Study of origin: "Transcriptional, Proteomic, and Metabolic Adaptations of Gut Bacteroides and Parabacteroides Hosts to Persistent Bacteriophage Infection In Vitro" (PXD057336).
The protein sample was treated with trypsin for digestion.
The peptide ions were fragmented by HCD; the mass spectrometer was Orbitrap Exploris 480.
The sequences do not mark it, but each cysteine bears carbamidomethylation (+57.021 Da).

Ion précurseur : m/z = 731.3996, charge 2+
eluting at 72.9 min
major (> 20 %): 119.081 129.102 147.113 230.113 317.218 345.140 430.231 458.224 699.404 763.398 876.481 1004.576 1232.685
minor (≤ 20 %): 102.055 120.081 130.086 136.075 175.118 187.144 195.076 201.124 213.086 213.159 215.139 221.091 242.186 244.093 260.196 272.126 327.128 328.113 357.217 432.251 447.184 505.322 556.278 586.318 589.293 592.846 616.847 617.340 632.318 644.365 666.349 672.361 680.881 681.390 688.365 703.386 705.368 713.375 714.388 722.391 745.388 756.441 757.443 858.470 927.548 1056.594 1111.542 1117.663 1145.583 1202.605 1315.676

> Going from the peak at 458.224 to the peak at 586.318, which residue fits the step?
The observed gap, 128.094, agrees with the residue mass of lysine (K), 128.095.

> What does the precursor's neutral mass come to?
1460.785 Da, calculated as (m/z − 1.00728) × 2.

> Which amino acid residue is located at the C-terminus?
It is lysine (K).

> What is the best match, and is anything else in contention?
TQDIKLPSFDGLK
Chance of being right: 99%

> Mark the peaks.
147.113 y1
260.196 y2
317.218 y3
666.349 y6
763.398 y7
876.481 y8
1004.576 y9
1117.663 y10
1232.685 y11
616.847 y11^2+
680.881 y12^2+
230.113 b2
345.140 b3
458.224 b4
586.318 b5
699.404 b6
1145.583 b10
1202.605 b11
1315.676 b12
129.102 y1-H2O
130.086 y1-NH3
242.186 y2-H2O
745.388 y7-H2O
858.470 y8-H2O
430.231 y8-NH3^2+
672.361 y12-NH3^2+
213.086 b2-NH3
327.128 b3-H2O
328.113 b3-NH3
681.390 b6-H2O
722.391 parent-H2O^2+
244.093 internal QD
447.184 internal PSFD
120.081 Imm-F

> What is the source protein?
Cell surface protein (BILFYP9_03248, A0A6N2WDJ3, Bacteroides intestinalis), residues 243 to 255; it is shared, with other genes numbering 6.